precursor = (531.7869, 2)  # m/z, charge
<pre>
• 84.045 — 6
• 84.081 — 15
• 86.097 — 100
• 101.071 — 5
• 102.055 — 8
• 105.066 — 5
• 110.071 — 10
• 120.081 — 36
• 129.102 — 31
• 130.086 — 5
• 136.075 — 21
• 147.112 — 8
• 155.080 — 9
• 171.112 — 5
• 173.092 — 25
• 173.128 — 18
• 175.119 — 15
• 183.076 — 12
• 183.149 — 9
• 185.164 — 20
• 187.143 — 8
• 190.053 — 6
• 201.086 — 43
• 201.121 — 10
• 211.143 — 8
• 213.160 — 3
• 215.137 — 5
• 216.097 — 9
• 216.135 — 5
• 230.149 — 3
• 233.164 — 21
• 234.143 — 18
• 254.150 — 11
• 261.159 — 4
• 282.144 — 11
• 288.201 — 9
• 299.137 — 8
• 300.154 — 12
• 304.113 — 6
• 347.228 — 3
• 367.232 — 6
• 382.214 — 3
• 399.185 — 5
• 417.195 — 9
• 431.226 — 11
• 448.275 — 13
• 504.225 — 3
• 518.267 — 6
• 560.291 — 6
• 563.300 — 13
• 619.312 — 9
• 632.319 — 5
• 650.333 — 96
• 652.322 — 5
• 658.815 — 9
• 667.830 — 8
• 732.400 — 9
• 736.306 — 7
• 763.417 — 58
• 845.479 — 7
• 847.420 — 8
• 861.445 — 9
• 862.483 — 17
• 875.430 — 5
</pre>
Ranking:
1. EAVISDTLSK 0.99
Mods: none; Calculated monoisotopic mass: 1061.5605 Da; Matched intensity: 66%; Cleavages seen: 8 of 9; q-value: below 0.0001; Neutral mass: 1061.559 Da; Stretches of unproven order: E1-A2
Peaks accounted for:
<pre>
• 84.045 — 6 <imm E-H2O>
• 84.081 — 15 <imm K-NH3>
• 86.097 — 100 <imm L/I>
• 101.071 — 5 <unknown>
• 102.055 — 8 <a1>
• 105.066 — 5 <unknown>
• 110.071 — 10 <unknown>
• 120.081 — 36 <unknown>
• 129.102 — 31 <y1-H2O>
• 130.086 — 5 <y1-NH3>
• 136.075 — 21 <unknown>
• 147.112 — 8 <y1>
• 155.080 — 9 <unknown>
• 171.112 — 5 <int(AV)>
• 173.092 — 25 <a2>
• 173.128 — 18 <int(IS-CO)>
• 175.119 — 15 <unknown>
• 183.076 — 12 <b2-H2O>
• 183.149 — 9 <unknown>
• 185.164 — 20 <int(VI-CO)>
• 187.143 — 8 <int(TL-CO)>
• 190.053 — 6 <unknown>
• 201.086 — 43 <b2>
• 201.121 — 10 <int(IS)>
• 211.143 — 8 <unknown>
• 213.160 — 3 <int(VI)>
• 215.137 — 5 <int(TL)>
• 216.097 — 9 <unknown>
• 216.135 — 5 <y2-H2O>
• 230.149 — 3 <unknown>
• 233.164 — 21 <unknown>
• 234.143 — 18 <y2>
• 254.150 — 11 <unknown>
• 261.159 — 4 <unknown>
• 282.144 — 11 <b3-H2O>
• 288.201 — 9 <unknown>
• 299.137 — 8 <unknown>
• 300.154 — 12 <b3>
• 304.113 — 6 <int(SDT)>
• 347.228 — 3 <y3>
• 367.232 — 6 <unknown>
• 382.214 — 3 <y7++>
• 399.185 — 5 <unknown>
• 417.195 — 9 <int(ISDT)>
• 431.226 — 11 <unknown>
• 448.275 — 13 <y4>
• 504.225 — 3 <unknown>
• 518.267 — 6 <unknown>
• 560.291 — 6 <unknown>
• 563.300 — 13 <y5>
• 619.312 — 9 <unknown>
• 632.319 — 5 <y6-H2O>
• 650.333 — 96 <y6>
• 652.322 — 5 <unknown>
• 658.815 — 9 <unknown>
• 667.830 — 8 <unknown>
• 732.400 — 9 <unknown>
• 736.306 — 7 <unknown>
• 763.417 — 58 <y7>
• 845.479 — 7 <unknown>
• 847.420 — 8 <unknown>
• 861.445 — 9 <unknown>
• 862.483 — 17 <y8>
• 875.430 — 5 <unknown>
</pre>

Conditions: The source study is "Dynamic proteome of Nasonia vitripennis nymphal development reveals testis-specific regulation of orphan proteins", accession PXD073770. Species of origin: Nasonia vitripennis. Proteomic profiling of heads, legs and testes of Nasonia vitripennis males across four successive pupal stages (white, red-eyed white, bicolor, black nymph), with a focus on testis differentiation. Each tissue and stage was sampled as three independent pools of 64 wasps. Enzyme: trypsin. The mass spectrometer used for acquisition was Q Exactive HF.